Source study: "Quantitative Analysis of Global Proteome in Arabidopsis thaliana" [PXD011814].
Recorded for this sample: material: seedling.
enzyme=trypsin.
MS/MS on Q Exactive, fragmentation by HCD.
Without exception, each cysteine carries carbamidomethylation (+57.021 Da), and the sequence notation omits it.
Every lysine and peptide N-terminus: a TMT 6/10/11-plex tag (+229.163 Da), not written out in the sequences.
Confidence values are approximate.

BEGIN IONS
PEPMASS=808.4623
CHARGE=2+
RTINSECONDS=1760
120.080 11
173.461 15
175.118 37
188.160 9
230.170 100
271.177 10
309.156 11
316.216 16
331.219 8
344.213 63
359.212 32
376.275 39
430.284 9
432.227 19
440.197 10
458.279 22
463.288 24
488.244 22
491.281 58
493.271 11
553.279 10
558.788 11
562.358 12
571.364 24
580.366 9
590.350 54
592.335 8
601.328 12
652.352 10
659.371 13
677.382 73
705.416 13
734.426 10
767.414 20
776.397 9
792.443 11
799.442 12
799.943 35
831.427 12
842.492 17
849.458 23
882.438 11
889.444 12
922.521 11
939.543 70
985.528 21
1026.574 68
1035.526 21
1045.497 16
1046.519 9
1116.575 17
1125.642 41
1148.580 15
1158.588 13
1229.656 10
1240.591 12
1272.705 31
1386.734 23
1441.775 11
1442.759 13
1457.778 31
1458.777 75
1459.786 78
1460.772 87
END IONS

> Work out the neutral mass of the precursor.
Taking the proton mass 1.00728 off the m/z and then multiplying by 2 gives 1614.910 Da.

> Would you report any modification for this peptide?
Nope.

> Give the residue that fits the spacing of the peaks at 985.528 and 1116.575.
The match is methionine (M): gap 131.047, residue mass 131.040.

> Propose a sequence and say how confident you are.
- NFVSPPNMIVIR | confident, 99%

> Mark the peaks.
120.08: imm. F, 175.12: y1, 230.17: intact tag, 271.18: y2-NH3, 309.16: int PPN, 316.22: a1, 344.21: b1, 440.20: int PPNM, 463.29: a2, 491.28: b2, 553.28: int PPNMI, 562.36: a3, 590.35: b3, 652.35: int PPNMIV, 659.37: b4-H2O, 677.38: b4, 799.94: precursor-NH3²⁺, 842.49: y7, 922.52: y8-NH3, 939.54: y8, 985.53: b7, 1026.57: y9, 1116.58: b8, 1125.64: y10, 1229.66: b9, 1272.71: y11
Another precursor seems to contribute: EVLYDFEDK/2 at m/z 808.43, with 376.28: y1, 458.28: b2, 571.36: b3, 734.43: b4, 767.41: y4, 849.46: b5, 882.44: y5, 1045.50: y6, 1158.59: y7, 1240.59: b8